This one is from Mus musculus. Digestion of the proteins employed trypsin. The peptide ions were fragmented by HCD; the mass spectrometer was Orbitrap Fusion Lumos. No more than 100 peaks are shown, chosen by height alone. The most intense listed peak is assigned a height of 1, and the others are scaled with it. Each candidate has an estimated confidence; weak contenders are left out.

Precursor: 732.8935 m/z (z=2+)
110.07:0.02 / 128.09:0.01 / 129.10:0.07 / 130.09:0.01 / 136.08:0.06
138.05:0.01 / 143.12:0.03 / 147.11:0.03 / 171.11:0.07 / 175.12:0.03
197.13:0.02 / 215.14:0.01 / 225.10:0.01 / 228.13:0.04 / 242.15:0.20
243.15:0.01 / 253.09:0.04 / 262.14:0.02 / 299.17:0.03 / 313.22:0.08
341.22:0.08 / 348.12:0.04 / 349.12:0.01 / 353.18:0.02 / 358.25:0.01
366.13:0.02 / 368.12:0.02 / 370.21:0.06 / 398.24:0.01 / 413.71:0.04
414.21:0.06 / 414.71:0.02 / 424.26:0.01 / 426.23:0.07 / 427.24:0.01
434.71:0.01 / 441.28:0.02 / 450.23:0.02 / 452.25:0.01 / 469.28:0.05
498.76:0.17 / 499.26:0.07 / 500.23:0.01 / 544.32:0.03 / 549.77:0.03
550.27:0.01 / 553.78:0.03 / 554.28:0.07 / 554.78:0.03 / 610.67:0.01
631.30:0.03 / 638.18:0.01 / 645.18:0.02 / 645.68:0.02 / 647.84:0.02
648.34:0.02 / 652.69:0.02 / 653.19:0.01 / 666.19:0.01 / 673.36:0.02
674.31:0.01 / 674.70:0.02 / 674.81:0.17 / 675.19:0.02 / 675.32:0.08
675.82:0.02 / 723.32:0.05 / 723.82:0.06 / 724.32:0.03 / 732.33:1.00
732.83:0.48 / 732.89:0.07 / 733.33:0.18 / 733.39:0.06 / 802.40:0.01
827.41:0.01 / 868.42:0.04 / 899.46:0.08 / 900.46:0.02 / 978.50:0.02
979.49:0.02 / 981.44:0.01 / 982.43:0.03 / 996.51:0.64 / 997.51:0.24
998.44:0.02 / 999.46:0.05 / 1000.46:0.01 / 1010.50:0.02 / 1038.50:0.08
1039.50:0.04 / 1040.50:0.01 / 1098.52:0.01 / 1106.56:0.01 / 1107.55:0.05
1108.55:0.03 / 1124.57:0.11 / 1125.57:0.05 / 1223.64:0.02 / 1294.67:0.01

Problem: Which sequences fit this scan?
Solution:
1. VAAVQPPEEGPSRK - high

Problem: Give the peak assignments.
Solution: 129.10 y1-H2O, 130.09 y1-NH3, 143.12 a2, 147.11 y1, 171.11 b2, 228.13 int. VQ, 242.15 b3, 243.15 b3 13C, 299.17 int. AVQ, 313.22 a4, 341.22 b4, 370.21 int. AAVQ, 441.28 a5, 450.23 y8 2+, 452.25 b5-NH3, 469.28 b5, 498.76 y9 2+, 499.26 y9 2+ 13C, 544.32 y5, 553.78 y10-H2O 2+, 554.28 y10-NH3 2+, 554.78 y10-NH3 2+ 13C, 647.84 y12 2+, 648.34 y12 2+ 13C, 673.36 y6, 732.89 prec 2+, 733.39 prec 2+ 13C, 802.40 y7, 899.46 y8, 900.46 y8 13C, 979.49 y9-NH3, 996.51 y9, 997.51 y9 13C, 1106.56 y10-H2O, 1107.55 y10-NH3, 1108.55 y10-NH3 13C, 1124.57 y10, 1125.57 y10 13C, 1223.64 y11, 1294.67 y12